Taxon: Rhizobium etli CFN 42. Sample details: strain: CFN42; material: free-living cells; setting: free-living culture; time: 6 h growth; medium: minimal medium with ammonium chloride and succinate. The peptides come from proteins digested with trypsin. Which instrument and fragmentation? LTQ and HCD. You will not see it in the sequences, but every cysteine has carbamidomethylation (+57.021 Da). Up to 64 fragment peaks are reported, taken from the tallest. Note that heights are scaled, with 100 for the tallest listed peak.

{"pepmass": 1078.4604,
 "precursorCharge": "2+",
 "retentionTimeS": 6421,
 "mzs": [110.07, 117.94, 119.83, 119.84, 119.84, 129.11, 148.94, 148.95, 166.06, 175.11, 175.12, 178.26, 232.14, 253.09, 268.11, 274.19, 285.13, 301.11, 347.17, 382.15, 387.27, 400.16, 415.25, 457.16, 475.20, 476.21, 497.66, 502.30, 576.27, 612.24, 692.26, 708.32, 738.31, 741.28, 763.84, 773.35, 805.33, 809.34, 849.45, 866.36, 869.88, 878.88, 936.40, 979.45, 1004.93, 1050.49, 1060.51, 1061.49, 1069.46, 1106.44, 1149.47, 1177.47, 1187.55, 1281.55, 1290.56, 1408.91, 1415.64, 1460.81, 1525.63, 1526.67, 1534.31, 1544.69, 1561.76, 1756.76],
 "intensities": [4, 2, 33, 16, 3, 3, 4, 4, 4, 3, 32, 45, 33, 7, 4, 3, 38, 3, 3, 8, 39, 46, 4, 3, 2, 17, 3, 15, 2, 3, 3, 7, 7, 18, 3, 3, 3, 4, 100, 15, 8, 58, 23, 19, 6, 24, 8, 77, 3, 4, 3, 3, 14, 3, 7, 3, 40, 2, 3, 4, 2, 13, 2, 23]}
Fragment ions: imm. H = 110.07, y1 = 175.12, y2 = 232.14, int HD = 253.09, b2 = 285.13, y3 = 347.17, b3-H2O = 382.15, b3 = 400.16, int DPDE = 457.16, y4 = 476.21, b5 = 612.24, y13++ = 708.32, y6 = 738.31, b6 = 741.28, y14-H2O++ = 763.84, y7 = 809.34, y8 = 866.36, y16-H2O++ = 869.88, y16++ = 878.88, y17++ = 936.40, y9 = 979.45, y18++ = 1004.93, y10 = 1050.49, p-H2O++ = 1069.46, b9 = 1106.44, b10 = 1177.47, y11 = 1187.55, b11 = 1290.56, y13 = 1415.64, y14-H2O = 1526.67, y14 = 1544.69, y16 = 1756.76
Best candidate: FHDPDEPMHALGAFDEDGR (confident, 99%)
Modifications: none
Calculated monoisotopic mass: 2154.9065 Da
Precursor error: -0.1 ppm
Protein match: Probable acetyltransferase protein (RHE_CH02319, Q2K7T7)
Position in protein: 43-61
Taxon: Rhizobium etli
Order not fixed by the main ion series: P4-D5, P7-M8, F14-D15